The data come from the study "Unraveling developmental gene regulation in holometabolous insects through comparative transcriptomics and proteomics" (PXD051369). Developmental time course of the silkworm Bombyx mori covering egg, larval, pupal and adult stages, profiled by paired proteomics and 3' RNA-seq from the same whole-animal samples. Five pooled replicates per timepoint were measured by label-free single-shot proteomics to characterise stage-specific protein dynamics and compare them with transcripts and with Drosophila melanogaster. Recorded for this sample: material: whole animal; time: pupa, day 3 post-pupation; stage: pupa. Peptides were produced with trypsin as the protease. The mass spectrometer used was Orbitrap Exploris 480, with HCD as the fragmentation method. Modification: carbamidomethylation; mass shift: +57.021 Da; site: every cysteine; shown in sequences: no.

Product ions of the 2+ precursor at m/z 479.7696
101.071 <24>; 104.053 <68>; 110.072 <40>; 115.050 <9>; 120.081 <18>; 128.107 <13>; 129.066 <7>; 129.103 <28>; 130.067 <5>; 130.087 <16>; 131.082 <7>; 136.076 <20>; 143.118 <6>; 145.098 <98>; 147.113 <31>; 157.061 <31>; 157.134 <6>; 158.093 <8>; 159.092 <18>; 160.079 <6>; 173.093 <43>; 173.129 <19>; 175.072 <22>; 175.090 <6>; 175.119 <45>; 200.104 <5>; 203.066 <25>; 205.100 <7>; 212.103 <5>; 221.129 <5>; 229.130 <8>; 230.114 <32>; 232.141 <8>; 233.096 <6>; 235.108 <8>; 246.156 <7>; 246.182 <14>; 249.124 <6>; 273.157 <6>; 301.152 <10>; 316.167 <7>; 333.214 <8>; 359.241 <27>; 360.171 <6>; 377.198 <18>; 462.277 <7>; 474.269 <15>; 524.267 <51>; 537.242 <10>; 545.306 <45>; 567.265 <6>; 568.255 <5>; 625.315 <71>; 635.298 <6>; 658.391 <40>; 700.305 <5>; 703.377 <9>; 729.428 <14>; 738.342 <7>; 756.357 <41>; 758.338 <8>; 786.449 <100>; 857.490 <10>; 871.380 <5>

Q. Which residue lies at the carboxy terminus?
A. R, that is, arginine.

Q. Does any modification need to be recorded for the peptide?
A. No, none.

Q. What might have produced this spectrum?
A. TAGALADALR
Confidence in the match: secure

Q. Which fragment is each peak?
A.
a_2	145.098
y_1-NH3	158.093
b_2	173.093
y_1	175.119
internal AGA	200.104
b_3-H2O	212.103
b_3	230.114
y_5(2+)	273.157
b_4	301.152
y_3	359.241
y_4	474.269
y_5	545.306
y_6	658.391
y_7	729.428
y_8	786.449
y_9	857.490

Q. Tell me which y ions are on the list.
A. y1, y3, y4, y5, y6, y7, y8 and y9.

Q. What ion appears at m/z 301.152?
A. Identity of m/z 301.152: b_4 - the first 4 residues (TAGA), charge 1+.

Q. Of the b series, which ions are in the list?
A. b2, b3 and b4.

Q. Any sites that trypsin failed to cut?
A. None were missed.